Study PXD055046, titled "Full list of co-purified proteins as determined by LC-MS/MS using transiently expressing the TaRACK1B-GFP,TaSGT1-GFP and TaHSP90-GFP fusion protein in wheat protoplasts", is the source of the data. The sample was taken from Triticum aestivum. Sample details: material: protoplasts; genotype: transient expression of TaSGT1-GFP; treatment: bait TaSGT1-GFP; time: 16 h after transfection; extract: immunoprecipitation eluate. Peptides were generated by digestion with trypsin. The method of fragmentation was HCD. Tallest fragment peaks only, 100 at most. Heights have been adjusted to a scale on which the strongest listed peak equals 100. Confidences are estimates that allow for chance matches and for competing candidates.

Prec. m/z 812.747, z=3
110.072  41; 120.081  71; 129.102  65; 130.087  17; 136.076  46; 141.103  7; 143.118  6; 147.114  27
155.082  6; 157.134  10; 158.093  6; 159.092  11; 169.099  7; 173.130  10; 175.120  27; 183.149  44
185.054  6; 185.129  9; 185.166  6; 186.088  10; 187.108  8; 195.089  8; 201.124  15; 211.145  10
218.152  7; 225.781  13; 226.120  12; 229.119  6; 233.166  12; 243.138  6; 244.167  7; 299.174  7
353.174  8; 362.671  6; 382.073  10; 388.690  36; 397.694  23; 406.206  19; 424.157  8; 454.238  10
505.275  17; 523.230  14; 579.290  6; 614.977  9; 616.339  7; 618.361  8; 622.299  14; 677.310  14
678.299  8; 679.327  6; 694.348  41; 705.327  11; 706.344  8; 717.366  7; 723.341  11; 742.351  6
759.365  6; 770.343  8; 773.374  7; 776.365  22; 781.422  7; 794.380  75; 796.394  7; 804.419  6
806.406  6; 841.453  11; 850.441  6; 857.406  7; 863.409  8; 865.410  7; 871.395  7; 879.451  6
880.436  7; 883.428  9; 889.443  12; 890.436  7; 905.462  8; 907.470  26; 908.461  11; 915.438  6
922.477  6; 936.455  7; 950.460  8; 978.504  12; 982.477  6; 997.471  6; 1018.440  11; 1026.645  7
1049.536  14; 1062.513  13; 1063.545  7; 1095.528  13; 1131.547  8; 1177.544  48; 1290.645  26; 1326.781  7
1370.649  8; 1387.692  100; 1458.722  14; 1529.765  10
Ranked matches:
1) GHNDVVTAIAAPIDN(-17.03)SPYIVSGSR (medium, 70%)
2) something else (very low, 30%)
Marked peaks:
* 175.120 = y1
* 406.206 = y4
* 505.275 = y5
* 618.361 = y6
* 781.422 = y7
* 1062.513 = y10
* 1177.544 = y11
* 1290.645 = y12
* 1387.692 = y13
* 694.348 = y13^2+
* 1458.722 = y14
* 1529.765 = y15
* 195.089 = b2
* 424.157 = b4
* 523.230 = b5
* 622.299 = b6
* 723.341 = b7
* 794.380 = b8
* 397.694 = b8^2+
* 907.470 = b9
* 454.238 = b9^2+
* 978.504 = b10
* 1049.536 = b11
* 1131.547 = b23^2+
* 158.093 = y1-NH3
* 1370.649 = y13-NH3
* 705.327 = b7-H2O
* 353.174 = b7-H2O^2+
* 776.365 = b8-H2O
* 388.690 = b8-H2O^2+
* 889.443 = b9-H2O
* 890.436 = b9-NH3
* 141.103 = internal AP-CO
* 157.134 = internal AI-CO
* 169.099 = internal AP
* 173.130 = internal VT-CO
* 183.149 = internal PI-CO
* 185.054 = internal N(-17.03)S
* 185.129 = internal AI
* 187.108 = internal VS
* 201.124 = internal VT
* 211.145 = internal PI
* 229.119 = internal ID
* 110.072 = imm(H)
* 136.076 = imm(Y)